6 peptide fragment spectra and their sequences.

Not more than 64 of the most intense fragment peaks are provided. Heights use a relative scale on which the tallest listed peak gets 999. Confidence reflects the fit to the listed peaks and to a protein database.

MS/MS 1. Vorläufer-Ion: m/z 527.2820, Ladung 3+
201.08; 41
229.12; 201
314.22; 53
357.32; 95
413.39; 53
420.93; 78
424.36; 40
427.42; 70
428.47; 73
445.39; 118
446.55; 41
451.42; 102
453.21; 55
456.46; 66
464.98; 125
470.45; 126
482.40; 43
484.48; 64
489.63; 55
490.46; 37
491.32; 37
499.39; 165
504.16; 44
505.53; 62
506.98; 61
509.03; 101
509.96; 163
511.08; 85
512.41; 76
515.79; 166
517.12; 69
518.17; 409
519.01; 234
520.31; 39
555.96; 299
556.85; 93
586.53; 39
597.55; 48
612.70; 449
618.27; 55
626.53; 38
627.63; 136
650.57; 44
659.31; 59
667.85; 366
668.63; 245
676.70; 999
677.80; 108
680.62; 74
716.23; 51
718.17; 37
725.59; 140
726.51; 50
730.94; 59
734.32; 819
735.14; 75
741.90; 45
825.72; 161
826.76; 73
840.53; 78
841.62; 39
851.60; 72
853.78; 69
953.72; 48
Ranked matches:
1. LDQLLQEIVDEHK (0.99)
Modified residues: none
Theoretical neutral mass: 1578.8253 Da
Share of listed intensity explained: 50%
Explained peaks: 413.39 -> y3 | 627.63 -> y5 | 499.39 -> y8^2+ | 555.96 -> y9^2+ | 612.70 -> y10^2+ | 676.70 -> y11^2+ | 451.42 -> y11^3+ | 734.32 -> y12^2+ | 229.12 -> b2 | 357.32 -> b3 | 470.45 -> b4 | 840.53 -> b7 | 420.93 -> b7^2+ | 953.72 -> b8 | 518.17 -> b9-H2O^2+ | 841.62 -> b7 13C

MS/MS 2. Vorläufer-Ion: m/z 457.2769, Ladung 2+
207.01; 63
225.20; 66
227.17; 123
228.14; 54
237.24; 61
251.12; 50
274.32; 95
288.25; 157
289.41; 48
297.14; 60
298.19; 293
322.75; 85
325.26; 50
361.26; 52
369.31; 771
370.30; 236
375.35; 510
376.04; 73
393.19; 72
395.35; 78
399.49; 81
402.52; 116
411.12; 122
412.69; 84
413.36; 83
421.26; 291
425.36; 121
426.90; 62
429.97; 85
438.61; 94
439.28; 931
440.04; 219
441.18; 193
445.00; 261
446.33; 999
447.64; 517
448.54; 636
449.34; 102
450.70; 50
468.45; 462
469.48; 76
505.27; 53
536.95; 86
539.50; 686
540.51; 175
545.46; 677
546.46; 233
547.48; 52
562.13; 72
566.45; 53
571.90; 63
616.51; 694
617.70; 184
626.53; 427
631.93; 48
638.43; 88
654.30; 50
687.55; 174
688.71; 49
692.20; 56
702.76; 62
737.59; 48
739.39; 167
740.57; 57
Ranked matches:
1. (ac)-ALAAVASIR (0.99)
Modified residues: acetylation on the N-terminus
Theoretical neutral mass: 912.5393 Da
Share of listed intensity explained: 61%
Explained peaks: 288.25 -> y2 | 375.35 -> y3 | 446.33 -> y4 | 545.46 -> y5 | 616.51 -> y6 | 687.55 -> y7 | 227.17 -> b2 | 298.19 -> b3 | 369.31 -> b4 | 468.45 -> b5 | 539.50 -> b6 | 626.53 -> b7 | 739.39 -> b8 | 448.54 -> precursor-H2O^2+ | 370.30 -> b4 13C | 469.48 -> b5 13C | 540.51 -> b6 13C | 546.46 -> y5 13C | 617.70 -> y6 13C | 688.71 -> y7 13C | 740.57 -> b8 13C

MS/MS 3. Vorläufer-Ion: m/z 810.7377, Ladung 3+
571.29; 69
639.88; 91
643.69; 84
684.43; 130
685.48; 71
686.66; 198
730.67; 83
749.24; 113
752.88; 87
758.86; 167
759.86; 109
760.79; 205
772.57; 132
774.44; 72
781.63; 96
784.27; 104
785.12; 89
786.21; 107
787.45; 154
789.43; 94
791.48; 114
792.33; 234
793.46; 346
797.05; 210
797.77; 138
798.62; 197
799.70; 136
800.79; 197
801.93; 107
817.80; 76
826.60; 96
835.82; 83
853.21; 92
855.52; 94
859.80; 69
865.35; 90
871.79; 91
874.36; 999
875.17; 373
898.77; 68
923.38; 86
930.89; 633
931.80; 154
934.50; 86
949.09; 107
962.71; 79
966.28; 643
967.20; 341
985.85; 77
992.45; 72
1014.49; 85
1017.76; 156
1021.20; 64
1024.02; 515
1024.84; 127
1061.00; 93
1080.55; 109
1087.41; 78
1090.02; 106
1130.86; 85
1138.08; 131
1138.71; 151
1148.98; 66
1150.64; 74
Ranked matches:
1. GVDLDALLDM(ox)SNDALVELFHAR (0.90)
Modified residues: oxidation on M10
Theoretical neutral mass: 2429.1897 Da
Share of listed intensity explained: 29%
Protein match: 40S ribosomal protein S15 (SELMODRAFT_172403, D8RLJ5)
Explained peaks: 772.57 -> y6 | 686.66 -> y12^2+ | 817.80 -> y14^2+ | 874.36 -> y15^2+ | 930.89 -> y16^2+ | 966.28 -> y17^2+ | 571.29 -> b6 | 684.43 -> b7 | 685.48 -> b7 13C

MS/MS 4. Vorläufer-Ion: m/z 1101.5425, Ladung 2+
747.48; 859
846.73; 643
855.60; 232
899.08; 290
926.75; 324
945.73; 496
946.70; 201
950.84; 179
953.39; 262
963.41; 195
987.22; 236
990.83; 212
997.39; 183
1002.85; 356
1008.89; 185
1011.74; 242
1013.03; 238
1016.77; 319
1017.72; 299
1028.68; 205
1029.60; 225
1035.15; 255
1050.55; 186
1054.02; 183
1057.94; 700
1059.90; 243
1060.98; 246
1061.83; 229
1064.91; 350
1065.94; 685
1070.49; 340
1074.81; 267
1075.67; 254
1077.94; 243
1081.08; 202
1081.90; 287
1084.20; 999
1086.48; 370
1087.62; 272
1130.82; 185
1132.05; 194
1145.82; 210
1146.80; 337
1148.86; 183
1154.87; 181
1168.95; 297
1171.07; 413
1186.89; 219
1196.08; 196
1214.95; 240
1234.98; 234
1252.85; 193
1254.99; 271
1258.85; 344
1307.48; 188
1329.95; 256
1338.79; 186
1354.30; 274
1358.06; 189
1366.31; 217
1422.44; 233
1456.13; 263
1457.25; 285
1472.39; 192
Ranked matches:
1. EIEATDLTALEAVVNVDDER (0.90)
Modified residues: none
Theoretical neutral mass: 2201.0699 Da
Share of listed intensity explained: 29%
Explained peaks: 747.48 -> y6 | 846.73 -> y7 | 945.73 -> y8 | 1016.77 -> y9 | 1145.82 -> y10 | 1258.85 -> y11 | 1329.95 -> y12 | 1057.94 -> b10 | 1186.89 -> b11 | 1456.13 -> b14 | 855.60 -> b8-H2O | 926.75 -> b9-H2O | 946.70 -> y8 13C | 1457.25 -> b14 13C

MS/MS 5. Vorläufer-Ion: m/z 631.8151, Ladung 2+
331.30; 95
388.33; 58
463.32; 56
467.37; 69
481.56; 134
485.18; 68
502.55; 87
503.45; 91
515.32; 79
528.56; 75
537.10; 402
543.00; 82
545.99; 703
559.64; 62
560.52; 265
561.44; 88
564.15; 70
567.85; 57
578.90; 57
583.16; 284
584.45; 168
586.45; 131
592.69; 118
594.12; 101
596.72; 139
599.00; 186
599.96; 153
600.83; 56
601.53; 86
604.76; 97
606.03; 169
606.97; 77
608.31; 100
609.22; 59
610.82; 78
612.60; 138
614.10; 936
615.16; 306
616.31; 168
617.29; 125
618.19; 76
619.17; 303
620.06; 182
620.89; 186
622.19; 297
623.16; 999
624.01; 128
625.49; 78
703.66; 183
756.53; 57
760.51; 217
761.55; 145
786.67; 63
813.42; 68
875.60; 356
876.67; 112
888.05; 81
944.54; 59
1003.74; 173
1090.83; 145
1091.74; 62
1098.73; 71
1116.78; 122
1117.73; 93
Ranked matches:
1. ATSQDEAGTAAIK (0.99)
Modified residues: none
Theoretical neutral mass: 1261.6150 Da
Share of listed intensity explained: 42%
Explained peaks: 331.30 -> y3 | 560.52 -> y6 | 875.60 -> y9 | 502.55 -> y10^2+ | 1090.83 -> y11 | 545.99 -> y11^2+ | 596.72 -> y12^2+ | 388.33 -> b4 | 703.66 -> b7 | 1116.78 -> b12 | 537.10 -> y11-H2O^2+ | 1098.73 -> b12-H2O | 503.45 -> b5 or y5 | 760.51 -> b8 or y8 | 1003.74 -> y10 or b11 | 623.16 -> precursor-H2O^2+ | 561.44 -> y6 13C | 876.67 -> y9 13C | 1091.74 -> y11 13C | 1117.73 -> b12 13C

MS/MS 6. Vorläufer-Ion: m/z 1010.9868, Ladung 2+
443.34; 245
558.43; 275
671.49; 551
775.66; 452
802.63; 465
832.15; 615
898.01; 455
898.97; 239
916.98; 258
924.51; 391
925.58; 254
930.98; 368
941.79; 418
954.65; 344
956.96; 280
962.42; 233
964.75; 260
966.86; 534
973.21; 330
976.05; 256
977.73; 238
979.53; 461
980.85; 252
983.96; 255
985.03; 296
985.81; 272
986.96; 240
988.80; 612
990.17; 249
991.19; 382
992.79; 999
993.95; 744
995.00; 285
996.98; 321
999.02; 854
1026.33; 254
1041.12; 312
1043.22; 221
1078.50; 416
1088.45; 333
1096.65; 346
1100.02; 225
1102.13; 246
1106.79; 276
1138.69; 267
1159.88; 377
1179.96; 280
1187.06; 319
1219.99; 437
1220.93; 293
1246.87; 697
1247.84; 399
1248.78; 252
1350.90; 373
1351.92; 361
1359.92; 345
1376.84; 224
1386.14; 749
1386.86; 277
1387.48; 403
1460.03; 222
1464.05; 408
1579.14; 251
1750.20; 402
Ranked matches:
1. DAAYQIISDELMLDGNPR (0.99)
Modified residues: none
Theoretical neutral mass: 2019.9572 Da
Share of listed intensity explained: 29%
Explained peaks: 443.34 -> y4 | 558.43 -> y5 | 671.49 -> y6 | 802.63 -> y7 | 1159.88 -> y10 | 1246.87 -> y11 | 1359.92 -> y12 | 775.66 -> b7 | 977.73 -> b9 | 1106.79 -> b10 | 1219.99 -> b11 | 1350.90 -> b12 | 1464.05 -> b13 | 1579.14 -> b14 | 1750.20 -> b16 | 1220.93 -> b11 13C | 1247.84 -> y11 13C | 1351.92 -> b12 13C

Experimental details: Taxonomy: Selaginella moellendorffii. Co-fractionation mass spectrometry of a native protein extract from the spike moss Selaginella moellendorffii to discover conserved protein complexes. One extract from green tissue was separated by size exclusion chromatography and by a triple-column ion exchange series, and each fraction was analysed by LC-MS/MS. Peptides were produced with trypsin as the protease. Acquisition instrument: Orbitrap Fusion Lumos. Fragment masses are of low resolution, good to about 0.5 m/z.